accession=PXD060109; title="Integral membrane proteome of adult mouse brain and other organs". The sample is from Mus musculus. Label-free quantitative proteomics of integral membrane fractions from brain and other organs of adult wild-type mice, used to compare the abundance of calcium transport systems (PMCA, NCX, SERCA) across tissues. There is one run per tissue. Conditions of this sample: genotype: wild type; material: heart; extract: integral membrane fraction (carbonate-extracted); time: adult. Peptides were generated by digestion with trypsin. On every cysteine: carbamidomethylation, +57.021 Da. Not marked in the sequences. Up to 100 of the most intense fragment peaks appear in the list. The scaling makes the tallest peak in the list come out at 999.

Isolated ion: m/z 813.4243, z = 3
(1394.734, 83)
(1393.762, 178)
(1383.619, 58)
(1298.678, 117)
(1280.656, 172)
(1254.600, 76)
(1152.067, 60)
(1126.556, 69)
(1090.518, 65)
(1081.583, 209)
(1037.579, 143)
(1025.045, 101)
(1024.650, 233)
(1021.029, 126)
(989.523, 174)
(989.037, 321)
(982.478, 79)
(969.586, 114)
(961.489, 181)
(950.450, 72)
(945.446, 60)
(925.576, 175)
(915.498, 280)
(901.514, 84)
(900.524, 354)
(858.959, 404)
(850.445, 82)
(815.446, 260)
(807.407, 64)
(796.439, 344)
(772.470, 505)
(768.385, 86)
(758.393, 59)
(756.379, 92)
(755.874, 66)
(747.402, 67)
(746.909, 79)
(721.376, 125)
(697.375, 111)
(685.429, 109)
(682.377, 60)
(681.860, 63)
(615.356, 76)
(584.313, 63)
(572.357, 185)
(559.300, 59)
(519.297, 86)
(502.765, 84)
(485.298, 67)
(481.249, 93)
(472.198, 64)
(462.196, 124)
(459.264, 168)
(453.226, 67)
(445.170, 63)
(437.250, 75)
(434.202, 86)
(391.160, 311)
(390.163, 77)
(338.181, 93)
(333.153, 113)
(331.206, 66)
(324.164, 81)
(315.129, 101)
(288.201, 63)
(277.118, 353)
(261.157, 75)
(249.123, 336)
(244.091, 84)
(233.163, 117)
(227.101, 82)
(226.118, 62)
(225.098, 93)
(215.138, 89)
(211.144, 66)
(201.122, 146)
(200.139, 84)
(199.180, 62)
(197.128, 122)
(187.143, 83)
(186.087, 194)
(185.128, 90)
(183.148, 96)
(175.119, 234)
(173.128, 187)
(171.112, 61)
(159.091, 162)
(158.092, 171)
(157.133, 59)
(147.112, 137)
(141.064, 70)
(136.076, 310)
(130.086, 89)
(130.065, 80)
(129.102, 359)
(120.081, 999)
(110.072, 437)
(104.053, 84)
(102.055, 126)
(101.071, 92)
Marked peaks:
- y1 +R, 175.119
- y2 +I, 288.201
- y4 +GN, 459.264
- y5 +L, 572.357
- y6 +L, 685.429
- y7 +S, 772.470
- y8 +Q, 900.524
- y9 +H, 1037.579
- y9++, 519.297
- y11 +S[+27.9949]Q, 1280.656
- y12 +I, 1393.762
- y12++, 697.375
- y13++ +V, 746.909
- y14++ +H, 815.446
- y15++ +S, 858.959
- y16++ +L, 915.498
- y17++ +F, 989.037
- y19++ +NA, 1081.583
- b2 +FE, 277.118
- b3 +N, 391.160
- b4 +A, 462.196
- y1-NH3, 158.092
- y15-NH3++, 850.445
- b4-NH3, 445.170
- a2, 249.123
- a4, 434.202
- prec-H2O+++, 807.407
- internal-LG, 171.112
- internal-LS-CO, 173.128
- internal-NA, 186.087
- internal-LS, 201.122
- internal-SH, 225.098
- internal-FL-CO, 233.163
- internal-EN, 244.091
- internal-FL, 261.157
- internal-ENA, 315.129
- internal-SHV, 324.164
- internal-NAF, 333.153
- internal-LSH, 338.181
- internal-LSHV, 437.250
- immonium Q, 101.071
- immonium E, 102.055
- immonium H, 110.072
- immonium F, 120.081
Candidate: FENAFLSHVIS[+27.9949]QHQSLLGNIR [90%]
Modifications: formylation on S11; Calculated monoisotopic mass: 2437.2502 Da; Precursor mass error: +0.3 ppm; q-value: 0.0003; Protein match: ATP synthase F(1) complex subunit alpha, mitochondrial (Atp5f1a, Q03265); Taxon: Mus musculus; Precursor neutral mass: 2437.251 Da